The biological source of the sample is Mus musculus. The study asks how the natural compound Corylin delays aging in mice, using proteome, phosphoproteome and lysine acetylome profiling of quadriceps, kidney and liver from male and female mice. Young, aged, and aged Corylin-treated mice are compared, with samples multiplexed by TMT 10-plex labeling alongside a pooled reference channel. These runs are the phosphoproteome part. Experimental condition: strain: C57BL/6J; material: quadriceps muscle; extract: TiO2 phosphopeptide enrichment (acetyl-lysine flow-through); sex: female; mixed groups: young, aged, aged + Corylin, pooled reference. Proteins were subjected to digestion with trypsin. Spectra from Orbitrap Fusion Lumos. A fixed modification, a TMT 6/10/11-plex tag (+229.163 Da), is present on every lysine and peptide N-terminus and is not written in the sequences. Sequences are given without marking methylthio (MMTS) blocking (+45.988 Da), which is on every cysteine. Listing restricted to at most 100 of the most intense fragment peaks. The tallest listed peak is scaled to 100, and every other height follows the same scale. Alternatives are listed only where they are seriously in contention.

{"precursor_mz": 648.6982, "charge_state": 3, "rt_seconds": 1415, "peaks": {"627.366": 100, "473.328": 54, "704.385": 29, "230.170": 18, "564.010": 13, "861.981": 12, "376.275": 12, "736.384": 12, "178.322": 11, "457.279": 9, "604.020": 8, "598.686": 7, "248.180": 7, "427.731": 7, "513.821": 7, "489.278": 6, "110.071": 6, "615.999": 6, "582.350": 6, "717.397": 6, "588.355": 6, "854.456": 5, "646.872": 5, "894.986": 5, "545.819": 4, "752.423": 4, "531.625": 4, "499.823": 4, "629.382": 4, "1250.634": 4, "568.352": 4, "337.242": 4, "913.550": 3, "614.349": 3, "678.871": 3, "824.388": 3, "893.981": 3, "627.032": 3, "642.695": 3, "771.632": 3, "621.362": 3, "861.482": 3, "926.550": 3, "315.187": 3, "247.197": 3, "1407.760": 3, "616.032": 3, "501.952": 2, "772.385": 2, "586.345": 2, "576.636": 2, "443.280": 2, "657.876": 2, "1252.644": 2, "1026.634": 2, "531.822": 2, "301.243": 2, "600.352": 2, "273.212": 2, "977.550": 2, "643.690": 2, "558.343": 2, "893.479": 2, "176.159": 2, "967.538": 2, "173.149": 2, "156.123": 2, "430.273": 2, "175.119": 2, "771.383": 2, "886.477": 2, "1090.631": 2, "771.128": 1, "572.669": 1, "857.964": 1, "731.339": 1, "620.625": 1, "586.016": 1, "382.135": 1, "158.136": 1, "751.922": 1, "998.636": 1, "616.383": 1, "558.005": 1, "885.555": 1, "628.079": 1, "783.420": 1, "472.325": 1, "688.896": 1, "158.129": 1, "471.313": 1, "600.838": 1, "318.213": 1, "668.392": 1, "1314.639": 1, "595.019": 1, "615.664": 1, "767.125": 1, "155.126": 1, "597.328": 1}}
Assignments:
376.275,y1 +K
473.328,y2 +P
588.355,y3 +D
717.397,y4 +E
854.456,y5 +H
427.731,y5^2
967.538,y6 +I
977.550,b4
489.278,b4^2
1090.631,b5 +I
545.819,b5^2
614.349,b6^2 +H
678.871,b7^2 +E
736.384,b8^2 +D
913.550,b4-CH4SO
1026.634,b5-CH4SO
1407.760,b8-CH4SO
627.366,precursor-CH4SO^3
642.695,precursor-H2O^3
382.135,int. HED
110.071,imm H
230.170,cleaved tag
Top candidate: NKM[Oxidation]EIHEDPK
Confidence: firm, 99%
Elemental formula: C76[13C]12H145N18[15N]3O25S | Precursor error: -1.4 ppm | Explained intensity: 50% | Cleavages seen: 6 of 9 | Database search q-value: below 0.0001 | Protein match: Myosin-binding protein C, fast-type (Mybpc2, Q5XKE0) | Taxon: Mus musculus | Neutral mass: 1943.073 Da